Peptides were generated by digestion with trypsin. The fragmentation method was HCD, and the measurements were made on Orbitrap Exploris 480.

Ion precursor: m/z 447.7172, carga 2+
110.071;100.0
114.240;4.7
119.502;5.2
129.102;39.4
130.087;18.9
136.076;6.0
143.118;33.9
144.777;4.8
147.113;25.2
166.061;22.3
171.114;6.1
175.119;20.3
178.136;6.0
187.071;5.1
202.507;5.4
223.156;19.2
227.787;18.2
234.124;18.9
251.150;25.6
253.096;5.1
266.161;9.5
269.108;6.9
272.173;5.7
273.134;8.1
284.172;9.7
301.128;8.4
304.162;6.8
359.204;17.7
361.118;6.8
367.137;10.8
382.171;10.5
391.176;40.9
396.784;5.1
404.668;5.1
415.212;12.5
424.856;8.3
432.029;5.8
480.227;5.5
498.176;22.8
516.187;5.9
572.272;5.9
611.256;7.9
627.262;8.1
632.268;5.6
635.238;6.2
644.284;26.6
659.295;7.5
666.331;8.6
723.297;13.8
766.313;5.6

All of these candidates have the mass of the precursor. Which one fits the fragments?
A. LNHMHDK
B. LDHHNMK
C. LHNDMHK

The answer is C. Looking at matched b and y ions, we get 2 for A, 2 for B and 8 for C.

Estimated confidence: confident
Ion assignments: {"y1": 147.11, "y2": 284.17, "y3": 415.21, "y5": 644.28, "y6 2+": 391.18, "b2": 251.15, "b4": 480.23, "b5": 611.26, "y1-H2O": 129.10, "y1-NH3": 130.09, "y2-H2O": 266.16, "y5-NH3": 627.26, "y6-H2O 2+": 382.17, "a2": 223.16, "internal MH": 269.11, "internal NDM": 361.12, "internal HND": 367.14, "internal HNDM": 498.18, "Imm-H": 110.07}